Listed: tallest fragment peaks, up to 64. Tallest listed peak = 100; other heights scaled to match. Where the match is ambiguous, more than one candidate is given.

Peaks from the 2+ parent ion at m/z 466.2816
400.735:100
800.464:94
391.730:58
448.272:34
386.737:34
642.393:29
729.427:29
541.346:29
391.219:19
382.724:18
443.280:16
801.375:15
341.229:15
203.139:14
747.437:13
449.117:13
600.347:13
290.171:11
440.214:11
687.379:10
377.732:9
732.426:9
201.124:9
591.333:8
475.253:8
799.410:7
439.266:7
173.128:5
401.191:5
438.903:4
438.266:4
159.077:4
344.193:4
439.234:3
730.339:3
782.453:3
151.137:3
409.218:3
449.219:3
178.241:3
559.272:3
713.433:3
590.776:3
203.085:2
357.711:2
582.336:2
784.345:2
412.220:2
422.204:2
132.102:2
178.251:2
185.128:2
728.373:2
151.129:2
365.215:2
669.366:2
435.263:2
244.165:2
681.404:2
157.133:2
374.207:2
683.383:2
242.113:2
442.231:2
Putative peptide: AIRTVTSAL
Assignment confidence: 0.99
PTMs: none
Formula: C40H74N12O13
Theoretical neutral mass: 930.5498 Da
Error: -1.3 ppm
Protein match: EH domain-containing protein 2 (EHD2, Q9NZN4)
Precursor neutral mass: 930.549 Da
Residues whose order the peaks leave open: A1-I2, T4-V5
Fragment ions: [(132.102, "y1"), (157.133, "a2"), (159.077, "int. SA"), (173.128, "int. TV-CO"), (185.128, "b2"), (201.124, "int. TV"), (203.139, "y2"), (290.171, "y3"), (341.229, "b3"), (365.215, "b7^2+"), (391.219, "y4"), (391.730, "b8-H2O^2+"), (400.735, "b8^2+"), (541.346, "b5"), (591.333, "y6"), (642.393, "b6"), (729.427, "b7"), (747.437, "y7"), (782.453, "b8-H2O"), (800.464, "b8")]
Likely interfering peptide: SPSSVTGNAL, charge 2, m/z 466.74; its peaks: y4 374.207, y5 475.253, b6 559.272, b8 730.339, b9 801.375

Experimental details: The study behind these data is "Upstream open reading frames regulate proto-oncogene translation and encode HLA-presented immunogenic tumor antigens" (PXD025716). The sample comes from Homo sapiens. Peptides analyzed as is, no protease digest. Fragmented using CID.